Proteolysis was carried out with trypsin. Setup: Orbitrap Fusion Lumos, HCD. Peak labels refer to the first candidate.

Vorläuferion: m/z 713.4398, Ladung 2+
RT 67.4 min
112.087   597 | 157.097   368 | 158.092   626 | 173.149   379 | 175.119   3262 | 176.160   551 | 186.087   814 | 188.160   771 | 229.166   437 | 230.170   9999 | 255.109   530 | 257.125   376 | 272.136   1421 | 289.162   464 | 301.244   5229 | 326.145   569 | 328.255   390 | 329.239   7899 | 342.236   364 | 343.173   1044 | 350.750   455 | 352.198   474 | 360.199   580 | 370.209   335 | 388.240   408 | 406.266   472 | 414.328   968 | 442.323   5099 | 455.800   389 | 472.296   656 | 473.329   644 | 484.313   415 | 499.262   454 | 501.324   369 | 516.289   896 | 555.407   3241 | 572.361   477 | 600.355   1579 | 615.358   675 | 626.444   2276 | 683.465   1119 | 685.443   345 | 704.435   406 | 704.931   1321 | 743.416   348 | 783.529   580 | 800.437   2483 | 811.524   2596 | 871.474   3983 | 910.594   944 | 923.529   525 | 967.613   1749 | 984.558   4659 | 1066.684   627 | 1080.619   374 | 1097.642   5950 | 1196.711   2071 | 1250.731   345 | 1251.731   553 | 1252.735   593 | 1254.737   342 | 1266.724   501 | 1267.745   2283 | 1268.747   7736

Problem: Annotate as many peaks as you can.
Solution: tag ion = 230.17, b1 = 329.24, y11 = 1097.64, a1 = 301.24, b2 = 442.32, y10 = 984.56, y9 = 871.47, y1 = 175.12, b3 = 555.41, b6 = 811.52, y8 = 800.44, b4 = 626.44, b8 = 967.61, y2-NH3 = 272.14, prec-NH3(2+) = 704.93, b5 = 683.47, y3-NH3 = 343.17, a2 = 414.33, b7 = 910.59, y5 = 516.29, GQ internal = 186.09, y6 = 615.36, b9 = 1066.68, y1-NH3 = 158.09, immonium R-NH3 = 112.09, y3 = 360.20, a6 = 783.53, y2 = 289.16, y5-NH3 = 499.26, prec-H2O(2+) = 704.44, AGQ internal = 257.13, y11-NH3 = 1080.62, VG internal = 157.10, y7 = 743.42, LAGQ internal = 370.21

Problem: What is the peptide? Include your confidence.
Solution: [+229.1629]-VILAGQVGVANR
ID confidence: 99%
Could also be: none

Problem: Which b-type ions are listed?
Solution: b1, b2, b3, b4, b5, b6, b7, b8 and b9.

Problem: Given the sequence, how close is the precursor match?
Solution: Theory gives m/z 713.4406; the error is then -1.1 ppm.